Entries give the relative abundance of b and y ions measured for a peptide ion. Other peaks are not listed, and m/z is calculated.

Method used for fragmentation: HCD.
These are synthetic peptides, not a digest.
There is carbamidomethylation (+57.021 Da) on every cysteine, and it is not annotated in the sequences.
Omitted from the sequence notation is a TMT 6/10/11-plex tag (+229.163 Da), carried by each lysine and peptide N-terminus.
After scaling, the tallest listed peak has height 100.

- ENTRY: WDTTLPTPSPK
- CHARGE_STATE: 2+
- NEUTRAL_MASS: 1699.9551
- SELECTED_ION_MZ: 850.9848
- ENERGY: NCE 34
m/e | I(rel) | annotation
376.276 | 8 | y1
416.250 | 19 | b1
428.260 | 1 | y6(2+)
473.328 | 100 | y2
531.276 | 49 | b2
560.361 | 6 | y3
632.324 | 16 | b3
657.413 | 73 | y4
733.372 | 47 | b4
758.461 | 8 | y5
846.456 | 57 | b5
855.514 | 74 | y6
943.509 | 2 | b6
968.598 | 8 | y7
1044.556 | 10 | b7
1069.646 | 3 | y8
1170.693 | 5 | y9
1228.641 | 4 | b9
1285.720 | 2 | y10
END

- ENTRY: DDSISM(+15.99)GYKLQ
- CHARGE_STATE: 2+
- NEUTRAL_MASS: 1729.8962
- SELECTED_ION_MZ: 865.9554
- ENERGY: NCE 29
m/e | I(rel) | annotation
147.076 | 4 | y1
260.160 | 3 | y2
345.197 | 36 | b1
460.224 | 100 | b2
547.256 | 35 | b3
617.418 | 20 | y3
660.340 | 34 | b4
736.379 | 52 | b9(2+)
747.372 | 23 | b5
780.482 | 8 | y4
792.921 | 54 | b10(2+)
837.503 | 30 | y5
951.429 | 3 | b7
984.539 | 3 | y6
1071.571 | 12 | y7
1114.492 | 5 | b8
1184.655 | 2 | y8
1271.687 | 10 | y9
1386.714 | 4 | y10
END

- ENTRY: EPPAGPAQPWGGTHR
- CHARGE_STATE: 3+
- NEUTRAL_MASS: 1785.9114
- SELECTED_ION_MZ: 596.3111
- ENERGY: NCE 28
m/e | I(rel) | annotation
175.119 | 4 | y1
312.178 | 1 | y2
357.178 | 1 | y6(2+)
359.213 | 9 | b1
405.704 | 56 | y7(2+)
456.266 | 5 | b2
469.733 | 2 | y8(2+)
470.247 | 4 | y4
527.268 | 19 | y5
553.778 | 6 | y10(2+)
582.289 | 4 | y11(2+)
624.355 | 25 | b4
681.377 | 83 | b5
713.348 | 11 | y6
714.860 | 1 | y14(2+)
810.401 | 100 | y7
849.467 | 17 | b7
938.459 | 7 | y8
977.525 | 21 | b8
1009.496 | 3 | y9
END

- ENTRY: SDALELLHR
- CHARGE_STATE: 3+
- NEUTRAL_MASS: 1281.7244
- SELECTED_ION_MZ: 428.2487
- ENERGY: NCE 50
m/e | I(rel) | annotation
156.593 | 2 | y2(2+)
175.119 | 26 | y1
312.178 | 9 | y2
317.202 | 8 | b1
425.262 | 7 | y3
426.259 | 2 | y7(2+)
432.229 | 100 | b2
503.266 | 28 | b3
538.346 | 4 | y4
616.350 | 5 | b4
667.389 | 1 | y5
745.393 | 1 | b5
END